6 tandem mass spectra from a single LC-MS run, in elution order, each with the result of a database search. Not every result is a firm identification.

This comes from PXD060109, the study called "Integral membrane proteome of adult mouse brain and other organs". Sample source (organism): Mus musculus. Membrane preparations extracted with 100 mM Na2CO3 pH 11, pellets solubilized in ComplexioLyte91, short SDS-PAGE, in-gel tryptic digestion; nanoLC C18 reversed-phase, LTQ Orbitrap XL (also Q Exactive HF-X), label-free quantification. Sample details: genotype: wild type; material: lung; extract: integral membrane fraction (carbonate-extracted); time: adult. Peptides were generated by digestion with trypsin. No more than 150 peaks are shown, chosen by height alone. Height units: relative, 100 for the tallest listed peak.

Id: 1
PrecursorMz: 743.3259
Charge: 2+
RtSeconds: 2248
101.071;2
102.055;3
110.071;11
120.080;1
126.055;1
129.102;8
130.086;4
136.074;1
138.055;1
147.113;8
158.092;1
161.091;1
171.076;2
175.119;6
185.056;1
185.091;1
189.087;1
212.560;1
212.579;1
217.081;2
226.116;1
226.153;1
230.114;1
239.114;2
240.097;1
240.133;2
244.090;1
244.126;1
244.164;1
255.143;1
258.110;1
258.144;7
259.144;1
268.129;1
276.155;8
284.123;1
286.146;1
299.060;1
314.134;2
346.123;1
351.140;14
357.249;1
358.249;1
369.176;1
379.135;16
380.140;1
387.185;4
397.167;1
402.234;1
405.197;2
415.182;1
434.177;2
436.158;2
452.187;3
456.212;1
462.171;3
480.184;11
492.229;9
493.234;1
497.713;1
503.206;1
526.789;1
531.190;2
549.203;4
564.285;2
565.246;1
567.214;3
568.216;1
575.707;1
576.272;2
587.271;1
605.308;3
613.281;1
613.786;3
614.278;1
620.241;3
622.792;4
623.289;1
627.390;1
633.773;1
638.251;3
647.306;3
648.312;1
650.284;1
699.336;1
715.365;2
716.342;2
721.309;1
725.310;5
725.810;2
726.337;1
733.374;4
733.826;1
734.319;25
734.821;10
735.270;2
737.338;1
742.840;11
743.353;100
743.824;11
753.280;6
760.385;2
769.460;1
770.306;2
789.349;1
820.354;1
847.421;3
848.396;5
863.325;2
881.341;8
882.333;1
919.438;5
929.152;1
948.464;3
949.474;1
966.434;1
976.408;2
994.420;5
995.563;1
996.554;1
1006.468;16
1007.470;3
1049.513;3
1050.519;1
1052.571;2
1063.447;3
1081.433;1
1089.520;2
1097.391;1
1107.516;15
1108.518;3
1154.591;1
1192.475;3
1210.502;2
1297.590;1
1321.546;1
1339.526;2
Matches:
1. SN(-17.03)GHTSADQLSEEK | 70%
2. another sequence or form | 30%
Precursor neutral mass: 1484.637 Da
Fragment annotation: 147.113: y1, 276.155: y2, 405.197: y3, 492.229: y4, 605.308: y5, 733.374: y6, 848.396: y7, 919.438: y8, 1006.468: y9, 1107.516: y10, 622.792: y11(2+), 185.056: b2, 379.135: b4, 480.184: b5, 567.214: b6, 638.251: b7, 753.280: b8, 881.341: b9, 994.420: b10, 497.713: b10(2+), 1210.502: b12, 1339.526: b13, 129.102: y1-H2O, 130.086: y1-NH3, 258.144: y2-H2O, 387.185: y3-H2O, 715.365: y6-H2O, 716.342: y6-NH3, 1089.520: y10-H2O, 613.786: y11-H2O(2+), 614.278: y11-NH3(2+), 462.171: b5-H2O, 549.203: b6-H2O, 620.241: b7-H2O, 735.270: b8-H2O, 863.325: b9-H2O, 976.408: b10-H2O, 1063.447: b11-H2O, 1192.475: b12-H2O, 351.140: a4, 452.187: a5, 966.434: a10, 734.319: parent-H2O(2+), 161.091: int(TS-CO), 171.076: int(TS-H2O), 189.087: int(TS), 217.081: int(SE), 239.114: int(HT), 244.090: int(DQ), 346.123: int(SEE), 101.071: Q immonium, 102.055: E immonium, 110.071: H immonium, 380.140: b4 13C, 493.234: y4 13C, 568.216: b6 13C, 623.289: y11(2+) 13C, 734.821: parent-H2O(2+) 13C, 1007.470: y9 13C, 1108.518: y10 13C

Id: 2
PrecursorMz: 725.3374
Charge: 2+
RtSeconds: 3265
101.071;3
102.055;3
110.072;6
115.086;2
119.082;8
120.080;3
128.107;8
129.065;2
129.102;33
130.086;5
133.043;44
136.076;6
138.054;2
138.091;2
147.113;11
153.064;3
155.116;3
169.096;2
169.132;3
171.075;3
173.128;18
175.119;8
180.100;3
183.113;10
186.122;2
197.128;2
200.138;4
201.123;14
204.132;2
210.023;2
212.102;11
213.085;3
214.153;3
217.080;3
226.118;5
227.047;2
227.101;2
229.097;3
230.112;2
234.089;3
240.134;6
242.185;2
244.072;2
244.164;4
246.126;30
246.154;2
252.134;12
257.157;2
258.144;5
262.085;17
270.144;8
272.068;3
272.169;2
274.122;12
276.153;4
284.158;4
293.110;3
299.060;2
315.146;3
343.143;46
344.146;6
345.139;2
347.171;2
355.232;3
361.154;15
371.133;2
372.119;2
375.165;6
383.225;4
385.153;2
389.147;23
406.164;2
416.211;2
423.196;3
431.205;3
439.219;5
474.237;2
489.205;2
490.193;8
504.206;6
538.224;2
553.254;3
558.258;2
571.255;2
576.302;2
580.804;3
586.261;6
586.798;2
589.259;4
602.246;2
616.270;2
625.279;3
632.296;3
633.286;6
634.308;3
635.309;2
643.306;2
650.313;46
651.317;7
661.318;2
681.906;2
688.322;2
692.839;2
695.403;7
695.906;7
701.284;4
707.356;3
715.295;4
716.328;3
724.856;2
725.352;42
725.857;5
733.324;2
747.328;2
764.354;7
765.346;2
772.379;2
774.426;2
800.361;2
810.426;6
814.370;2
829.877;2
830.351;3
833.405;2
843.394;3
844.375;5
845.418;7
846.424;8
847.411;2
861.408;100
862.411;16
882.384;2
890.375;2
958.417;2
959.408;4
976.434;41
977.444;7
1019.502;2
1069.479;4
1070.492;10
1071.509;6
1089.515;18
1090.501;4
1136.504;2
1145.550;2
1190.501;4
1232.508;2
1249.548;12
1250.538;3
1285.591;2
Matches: unassigned
Precursor neutral mass: 1448.660 Da

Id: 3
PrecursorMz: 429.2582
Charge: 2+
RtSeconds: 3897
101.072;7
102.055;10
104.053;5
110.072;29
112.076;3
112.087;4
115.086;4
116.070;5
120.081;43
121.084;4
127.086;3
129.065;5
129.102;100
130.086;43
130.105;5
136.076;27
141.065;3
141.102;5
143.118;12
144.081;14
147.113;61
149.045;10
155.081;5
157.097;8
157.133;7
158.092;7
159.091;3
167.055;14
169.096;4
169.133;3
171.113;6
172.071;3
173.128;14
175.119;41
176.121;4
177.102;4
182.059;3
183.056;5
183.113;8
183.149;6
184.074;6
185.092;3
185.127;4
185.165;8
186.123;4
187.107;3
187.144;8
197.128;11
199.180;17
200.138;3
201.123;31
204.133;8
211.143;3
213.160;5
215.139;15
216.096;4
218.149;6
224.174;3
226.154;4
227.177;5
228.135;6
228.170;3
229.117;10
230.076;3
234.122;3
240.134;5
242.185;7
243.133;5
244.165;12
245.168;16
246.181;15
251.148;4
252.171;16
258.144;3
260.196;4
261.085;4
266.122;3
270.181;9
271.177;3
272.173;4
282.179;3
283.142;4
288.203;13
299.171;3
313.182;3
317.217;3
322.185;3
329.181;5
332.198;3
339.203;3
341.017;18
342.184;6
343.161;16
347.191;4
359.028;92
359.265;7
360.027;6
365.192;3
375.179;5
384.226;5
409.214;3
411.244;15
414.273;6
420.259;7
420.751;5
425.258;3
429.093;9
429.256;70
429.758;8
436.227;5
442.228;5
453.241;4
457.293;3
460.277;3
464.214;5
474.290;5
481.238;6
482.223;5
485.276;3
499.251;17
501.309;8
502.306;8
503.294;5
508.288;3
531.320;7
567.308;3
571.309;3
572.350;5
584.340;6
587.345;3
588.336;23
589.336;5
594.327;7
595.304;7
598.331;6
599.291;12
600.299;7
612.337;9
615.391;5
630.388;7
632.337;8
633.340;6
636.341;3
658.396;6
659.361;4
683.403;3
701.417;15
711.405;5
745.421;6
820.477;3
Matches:
1. (+27.99)-KLNDLVK | 90%
Precursor mass error: +0.0 ppm
Precursor neutral mass: 856.502 Da
Order not fixed by the main ion series: none
Fragment annotation: 147.113: y1, 246.181: y2, 359.265: y3, 474.290: y4, 588.336: y5, 701.417: y6, 157.097: b1, 270.181: b2, 384.226: b3, 499.251: b4, 612.337: b5, 711.405: b6, 130.086: y1-NH3, 228.170: y2-H2O, 571.309: y5-NH3, 683.403: y6-H2O, 252.171: b2-H2O, 481.238: b4-H2O, 482.223: b4-NH3, 594.327: b5-H2O, 595.304: b5-NH3, 129.102: a1, 242.185: a2, 584.340: a5, 420.259: parent-H2O(2+), 429.256: parent(2+), 343.161: int(LND), 442.228: int(NDLV), 130.105: a1 13C, 429.758: parent(2+) 13C, 589.336: y5 13C

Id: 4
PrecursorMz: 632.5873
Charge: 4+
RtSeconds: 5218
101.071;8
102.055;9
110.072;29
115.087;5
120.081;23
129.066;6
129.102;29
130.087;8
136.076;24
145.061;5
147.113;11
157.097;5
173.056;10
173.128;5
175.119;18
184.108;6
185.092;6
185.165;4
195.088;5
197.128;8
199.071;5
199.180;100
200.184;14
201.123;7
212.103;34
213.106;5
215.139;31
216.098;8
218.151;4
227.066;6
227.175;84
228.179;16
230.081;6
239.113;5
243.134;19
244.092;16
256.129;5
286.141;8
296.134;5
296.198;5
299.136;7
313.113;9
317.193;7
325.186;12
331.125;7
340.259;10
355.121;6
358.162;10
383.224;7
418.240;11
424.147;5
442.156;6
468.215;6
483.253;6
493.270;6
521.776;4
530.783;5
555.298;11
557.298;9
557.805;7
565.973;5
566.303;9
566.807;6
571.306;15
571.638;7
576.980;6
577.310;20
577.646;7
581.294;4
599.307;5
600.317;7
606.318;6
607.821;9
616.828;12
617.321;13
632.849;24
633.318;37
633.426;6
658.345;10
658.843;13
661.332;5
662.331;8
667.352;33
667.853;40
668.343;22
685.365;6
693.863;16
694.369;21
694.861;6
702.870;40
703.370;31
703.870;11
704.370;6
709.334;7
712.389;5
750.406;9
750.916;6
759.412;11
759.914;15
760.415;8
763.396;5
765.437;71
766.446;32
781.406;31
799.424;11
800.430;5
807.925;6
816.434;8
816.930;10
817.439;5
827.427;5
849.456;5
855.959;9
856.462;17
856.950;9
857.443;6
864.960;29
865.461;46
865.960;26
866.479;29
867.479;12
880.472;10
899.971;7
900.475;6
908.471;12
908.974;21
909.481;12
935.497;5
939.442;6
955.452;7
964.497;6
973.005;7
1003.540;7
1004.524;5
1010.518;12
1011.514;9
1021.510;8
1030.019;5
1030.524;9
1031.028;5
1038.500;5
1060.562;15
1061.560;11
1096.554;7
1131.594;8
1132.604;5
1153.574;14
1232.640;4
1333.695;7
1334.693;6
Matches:
1. LLLEN(+0.98)GASPNLATTAGHTPLHTAAR | 95%
Precursor mass error: +0.4 ppm
Precursor neutral mass: 2526.320 Da
Order not fixed by the main ion series: N5-A7, P19-L20
Fragment annotation: 175.119: y1, 317.193: y3, 418.240: y4, 555.298: y5, 765.437: y7, 383.224: y7(2+), 866.479: y8, 1003.540: y9, 1060.562: y10, 530.783: y10(2+), 1131.594: y11, 566.303: y11(2+), 1232.640: y12, 616.828: y12(2+), 1333.695: y13, 667.352: y13(2+), 702.870: y14(2+), 759.412: y15(2+), 816.434: y16(2+), 864.960: y17(2+), 576.980: y17(3+), 908.471: y18(2+), 1030.019: y21(2+), 227.175: b2, 340.259: b3, 712.389: b7, 799.424: b8, 1010.518: b10, 849.456: y8-NH3, 493.270: y9-H2O(2+), 521.776: y10-H2O(2+), 557.298: y11-H2O(2+), 607.821: y12-H2O(2+), 658.345: y13-H2O(2+), 658.843: y13-NH3(2+), 693.863: y14-H2O(2+), 750.406: y15-H2O(2+), 807.925: y16-NH3(2+), 855.959: y17-H2O(2+), 899.971: y18-NH3(2+), 1021.510: y21-NH3(2+), 694.369: b7-H2O, 781.406: b8-H2O, 199.180: a2, 101.071: int(GA-CO), 129.066: int(GA), 145.061: int(N(+0.98)G-CO), 157.097: int(SP-CO), 173.056: int(N(+0.98)G), 184.108: int(PN-CO), 185.092: int(SP), 195.088: int(GH), 212.103: int(PN), 215.139: int(LE-CO), 216.098: int(GAS), 239.113: int(HT), 243.134: int(LE), 244.092: int(N(+0.98)GA), 256.129: int(ASP), 296.134: int(GHT), 299.136: int(SPN), 325.186: int(PNL), 331.125: int(N(+0.98)GAS), 358.162: int(LEN(+0.98)), 102.055: E immonium, 110.072: H immonium, 200.184: a2 13C, 213.106: int(PN) 13C, 228.179: b2 13C, 557.805: y11-H2O(2+) 13C, 566.807: y11(2+) 13C, 667.853: y13(2+) 13C, 703.370: y14(2+) 13C, 703.870: y14(2+) 13C2, 704.370: y14(2+) 13C3, 759.914: y15(2+) 13C, 760.415: y15(2+) 13C2, 766.446: y7 13C, 800.430: b8 13C, 816.930: y16(2+) 13C, 817.439: y16(2+) 13C2, 856.462: y17-H2O(2+) 13C, 865.461: y17(2+) 13C, 865.960: y17(2+) 13C2, 867.479: y8 13C, 900.475: y18-NH3(2+) 13C, 908.974: y18(2+) 13C, 909.481: y18(2+) 13C2, 1011.514: b10 13C, 1030.524: y21(2+) 13C, 1031.028: y21(2+) 13C2, 1061.560: y10 13C, 1132.604: y11 13C, 1334.693: y13 13C

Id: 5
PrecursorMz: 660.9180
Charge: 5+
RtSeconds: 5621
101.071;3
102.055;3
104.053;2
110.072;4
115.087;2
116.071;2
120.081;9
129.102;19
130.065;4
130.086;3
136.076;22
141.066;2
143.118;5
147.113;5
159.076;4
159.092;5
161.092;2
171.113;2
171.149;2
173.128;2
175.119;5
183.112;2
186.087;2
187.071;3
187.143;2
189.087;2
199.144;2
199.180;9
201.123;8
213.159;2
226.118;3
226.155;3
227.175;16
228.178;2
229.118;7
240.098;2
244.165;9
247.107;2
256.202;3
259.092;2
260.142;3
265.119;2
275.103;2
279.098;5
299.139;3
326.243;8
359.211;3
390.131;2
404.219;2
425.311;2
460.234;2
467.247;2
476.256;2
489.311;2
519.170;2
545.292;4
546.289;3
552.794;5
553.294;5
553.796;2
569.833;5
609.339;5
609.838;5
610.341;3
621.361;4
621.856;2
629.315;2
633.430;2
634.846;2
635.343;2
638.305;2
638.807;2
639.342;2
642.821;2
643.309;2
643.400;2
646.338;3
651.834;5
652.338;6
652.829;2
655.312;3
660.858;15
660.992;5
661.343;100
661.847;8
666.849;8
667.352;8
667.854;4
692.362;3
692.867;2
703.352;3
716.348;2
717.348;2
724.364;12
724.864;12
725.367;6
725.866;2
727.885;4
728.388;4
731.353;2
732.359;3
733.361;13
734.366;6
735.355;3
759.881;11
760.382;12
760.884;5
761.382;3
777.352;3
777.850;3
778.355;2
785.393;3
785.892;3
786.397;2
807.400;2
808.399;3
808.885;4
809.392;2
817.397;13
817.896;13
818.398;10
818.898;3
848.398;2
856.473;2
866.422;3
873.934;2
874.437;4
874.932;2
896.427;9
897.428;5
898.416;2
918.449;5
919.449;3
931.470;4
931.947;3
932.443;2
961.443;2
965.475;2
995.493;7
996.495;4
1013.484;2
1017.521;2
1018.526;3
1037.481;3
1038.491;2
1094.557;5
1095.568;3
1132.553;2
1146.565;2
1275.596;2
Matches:
1. MKVWTSGQVEEYDLDADDINSRVEM(+15.99)KPK with an M+1 precursor | 99%
Precursor neutral mass: 3299.554 Da (M+1 peak)
Order not fixed by the main ion series: M1-K2, S6-Q8, Y12-D13, N20-K26
Fragment annotation: 147.113: y1, 244.165: y2, 552.794: y9(2+), 609.339: y10(2+), 666.849: y11(2+), 724.364: y12(2+), 759.881: y13(2+), 817.397: y14(2+), 873.934: y15(2+), 260.142: b2, 359.211: b3, 545.292: b4, 646.338: b5, 918.449: b8, 1017.521: b9, 1146.565: b10, 1275.596: b11, 638.305: b11(2+), 777.352: b13(2+), 129.102: y1-H2O, 130.086: y1-NH3, 226.155: y2-H2O, 692.362: y12-CH4SO(2+), 727.885: y13-CH4SO(2+), 785.393: y14-CH4SO(2+), 808.885: y14-NH3(2+), 629.315: b5-NH3, 716.348: b6-NH3, 101.071: Q immonium, 102.055: E immonium, 104.053: M immonium, 136.076: Y immonium, 159.092: W immonium, 553.294: y9(2+) 13C, 553.796: y9(2+) 13C2, 609.838: y10(2+) 13C, 610.341: y10(2+) 13C2, 638.807: b11(2+) 13C, 667.352: y11(2+) 13C, 667.854: y11(2+) 13C2, 692.867: y12-CH4SO(2+) 13C, 717.348: b6-NH3 13C, 724.864: y12(2+) 13C, 725.367: y12(2+) 13C2, 725.866: y12(2+) 13C3, 728.388: y13-CH4SO(2+) 13C, 760.382: y13(2+) 13C, 760.884: y13(2+) 13C2, 761.382: y13(2+) 13C3, 777.850: b13(2+) 13C, 778.355: b13(2+) 13C2, 785.892: y14-CH4SO(2+) 13C, 786.397: y14-CH4SO(2+) 13C2, 809.392: y14-NH3(2+) 13C, 817.896: y14(2+) 13C, 818.398: y14(2+) 13C2, 818.898: y14(2+) 13C3, 874.437: y15(2+) 13C, 874.932: y15(2+) 13C2, 919.449: b8 13C, 1018.526: b9 13C

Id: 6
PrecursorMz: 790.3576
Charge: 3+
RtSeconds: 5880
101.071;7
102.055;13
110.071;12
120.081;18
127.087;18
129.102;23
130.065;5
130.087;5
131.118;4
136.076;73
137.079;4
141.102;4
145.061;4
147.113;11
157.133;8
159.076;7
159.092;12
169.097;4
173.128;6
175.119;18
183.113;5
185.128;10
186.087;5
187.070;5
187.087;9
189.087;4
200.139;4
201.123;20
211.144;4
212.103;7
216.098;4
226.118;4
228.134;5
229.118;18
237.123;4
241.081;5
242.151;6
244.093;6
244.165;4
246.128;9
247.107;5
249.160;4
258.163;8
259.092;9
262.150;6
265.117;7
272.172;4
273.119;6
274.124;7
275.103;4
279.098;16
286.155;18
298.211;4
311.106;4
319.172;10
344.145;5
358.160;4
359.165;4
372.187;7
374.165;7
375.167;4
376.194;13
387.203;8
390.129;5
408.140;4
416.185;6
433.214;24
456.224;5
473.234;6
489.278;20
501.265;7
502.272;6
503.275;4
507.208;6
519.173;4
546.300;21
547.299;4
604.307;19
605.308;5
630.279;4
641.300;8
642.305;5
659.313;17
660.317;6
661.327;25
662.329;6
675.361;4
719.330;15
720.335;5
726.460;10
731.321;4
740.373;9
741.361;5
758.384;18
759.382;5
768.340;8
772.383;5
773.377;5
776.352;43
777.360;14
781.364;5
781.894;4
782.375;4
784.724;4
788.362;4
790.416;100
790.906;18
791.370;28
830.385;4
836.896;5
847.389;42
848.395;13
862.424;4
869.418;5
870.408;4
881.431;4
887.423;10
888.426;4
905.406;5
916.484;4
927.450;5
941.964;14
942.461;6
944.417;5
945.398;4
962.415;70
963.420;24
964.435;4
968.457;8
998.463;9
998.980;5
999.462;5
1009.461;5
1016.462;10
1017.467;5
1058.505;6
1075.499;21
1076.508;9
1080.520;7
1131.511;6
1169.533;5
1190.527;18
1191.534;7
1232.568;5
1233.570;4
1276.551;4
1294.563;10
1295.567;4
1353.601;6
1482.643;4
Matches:
1. VWTSGQVEEYDLDADD(+57.02)INSR | 35%
2. VWTSGQVEEYDLDAD(+57.02)DINSR | 30%
3. another sequence or form | 35%
The doubt is over which residue is modified.
Precursor neutral mass: 2368.051 Da
Fragment annotation, assuming the first: 175.119: y1, 262.150: y2, 376.194: y3, 489.278: y4, 661.327: y5, 776.352: y6, 847.389: y7, 962.415: y8, 1075.499: y9, 1190.527: y10, 1353.601: y11, 1482.643: y12, 286.155: b2, 387.203: b3, 659.313: b6, 758.384: b7, 887.423: b8, 1016.462: b9, 1294.563: b11, 944.417: y8-H2O, 945.398: y8-NH3, 456.224: b4-H2O, 641.300: b6-H2O, 740.373: b7-H2O, 741.361: b7-NH3, 869.418: b8-H2O, 870.408: b8-NH3, 998.463: b9-H2O, 1276.551: b11-H2O, 258.163: a2, 145.061: int(SG), 159.076: int(DA-CO), 186.087: int(GQ), 187.070: int(DA), 189.087: int(TS), 200.139: int(QV-CO), 201.123: int(VE-CO), 228.134: int(QV), 229.118: int(VE), 241.081: int(EE-H2O), 259.092: int(EE), 273.119: int(SGQ), 279.098: int(YD), 344.145: int(DLD), 358.160: int(VEE), 372.187: int(SGQV), 374.165: int(TSGQ), 375.167: int(WTS), 390.129: int(EYD-H2O), 408.140: int(EYD), 507.208: int(YDLD), 101.071: Q immonium, 102.055: E immonium, 136.076: Y immonium, 159.092: W immonium, 137.079: Y immonium 13C, 642.305: b6-H2O 13C, 660.317: b6 13C, 662.329: y5 13C, 759.382: b7 13C, 777.360: y6 13C, 848.395: y7 13C, 888.426: b8 13C, 963.420: y8 13C, 999.462: b9-H2O 13C, 1017.467: b9 13C, 1076.508: y9 13C, 1191.534: y10 13C, 1295.567: b11 13C